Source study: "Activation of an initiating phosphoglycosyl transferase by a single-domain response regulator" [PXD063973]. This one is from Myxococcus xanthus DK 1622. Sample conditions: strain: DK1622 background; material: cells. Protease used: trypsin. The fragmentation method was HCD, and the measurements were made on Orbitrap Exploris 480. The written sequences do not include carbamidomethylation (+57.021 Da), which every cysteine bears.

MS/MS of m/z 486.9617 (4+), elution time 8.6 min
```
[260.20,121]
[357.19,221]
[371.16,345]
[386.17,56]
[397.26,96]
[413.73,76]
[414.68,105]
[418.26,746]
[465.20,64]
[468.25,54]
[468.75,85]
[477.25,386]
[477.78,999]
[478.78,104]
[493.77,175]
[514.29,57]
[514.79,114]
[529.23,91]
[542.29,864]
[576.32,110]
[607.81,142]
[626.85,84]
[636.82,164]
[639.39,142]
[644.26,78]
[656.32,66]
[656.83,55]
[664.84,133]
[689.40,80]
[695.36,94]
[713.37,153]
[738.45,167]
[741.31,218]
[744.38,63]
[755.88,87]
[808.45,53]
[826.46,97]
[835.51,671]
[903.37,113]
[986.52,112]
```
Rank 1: TGYHSQDGGITSPDGHCR
Certainty: 0.90
Other contenders: none found
Modified residues: only the fixed ones
Chemical formula: C78H117N27O30S
Precursor error: -0.2 ppm
Matched intensity: 14%
Bonds covered: 7 of 17
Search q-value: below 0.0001
Protein: Polyketide synthase type I (MXAN_3620, Q1D6B6)
Species: Myxococcus xanthus
Marked peaks:
371.16 → y6++
386.17 → y11+++
414.68 → y7++
465.20 → y8++
529.23 → y4
644.26 → y5
741.31 → y6
903.37 → b9
Apparently also in the isolation window: HPVIEHLK, charge 2, m/z 486.78; its peaks: y2 260.20, y3 397.26, b5 576.32, y5 639.39, b6 713.37, y6 738.45, b7 826.46, y7 835.51